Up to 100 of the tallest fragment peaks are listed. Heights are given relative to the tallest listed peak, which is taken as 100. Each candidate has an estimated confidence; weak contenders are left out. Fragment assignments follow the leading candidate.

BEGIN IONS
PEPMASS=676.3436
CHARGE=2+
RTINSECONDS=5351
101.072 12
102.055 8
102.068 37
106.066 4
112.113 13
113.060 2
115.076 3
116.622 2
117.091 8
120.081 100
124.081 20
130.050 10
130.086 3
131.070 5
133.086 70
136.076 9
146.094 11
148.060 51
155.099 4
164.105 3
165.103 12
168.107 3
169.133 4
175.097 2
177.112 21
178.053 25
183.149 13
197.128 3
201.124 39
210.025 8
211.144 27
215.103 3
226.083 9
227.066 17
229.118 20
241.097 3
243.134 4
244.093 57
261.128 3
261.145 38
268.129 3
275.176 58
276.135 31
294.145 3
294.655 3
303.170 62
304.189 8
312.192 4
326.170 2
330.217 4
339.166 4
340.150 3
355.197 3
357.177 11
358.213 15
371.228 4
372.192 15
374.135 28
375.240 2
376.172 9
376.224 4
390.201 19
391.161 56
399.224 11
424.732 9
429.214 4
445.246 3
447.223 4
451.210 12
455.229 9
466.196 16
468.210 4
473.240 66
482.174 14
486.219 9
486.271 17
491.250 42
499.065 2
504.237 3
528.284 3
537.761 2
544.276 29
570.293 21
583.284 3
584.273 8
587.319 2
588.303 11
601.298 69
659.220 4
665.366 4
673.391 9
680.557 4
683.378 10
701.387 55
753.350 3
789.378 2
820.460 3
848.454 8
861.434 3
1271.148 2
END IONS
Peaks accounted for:
101.072 imm. Q
102.055 imm. E
120.081 imm. F
130.050 y1-18
136.076 imm. Y
148.060 y1
243.134 y2-18
261.145 y2
275.176 a2
303.170 b2
312.192 internal TPL
357.177 internal QDL
358.213 internal PLF
372.192 b3-18
376.172 y3
390.201 b3
391.161 internal FQD
399.224 internal LSTP
473.240 b4-18
486.219 y4-18
486.271 internal PLFQ
491.250 b4
570.293 b5-18
588.303 b5
601.298 internal PLFQD
673.391 a6
683.378 b6-18
701.387 b6
820.460 a7
848.454 b7
861.434 y7
Proposed peptide: (+26)-YLSTPLFQDLE
Est. probability: 0.90
Mods: an acetaldehyde adduct on the N-terminus
Monoisotopic mass: 1350.6707 Da
Precursor mass error: +1.4 ppm
Bonds covered: 9 of 10
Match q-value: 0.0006
Precursor neutral mass: 1350.673 Da
Order taken from the database: Y1-L2

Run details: This sample is of Synechocystis sp. PCC 6803 substr. GT-I origin. Conditions of this sample: strain: PCC 6803 substrain GT-I; material: cells; medium: BG-11; setting: turbidostat photobioreactor, artificial day-night light regime, 7% CO2. Protease: trypsin. Spectra from Q Exactive HF, fragmentation method HCD.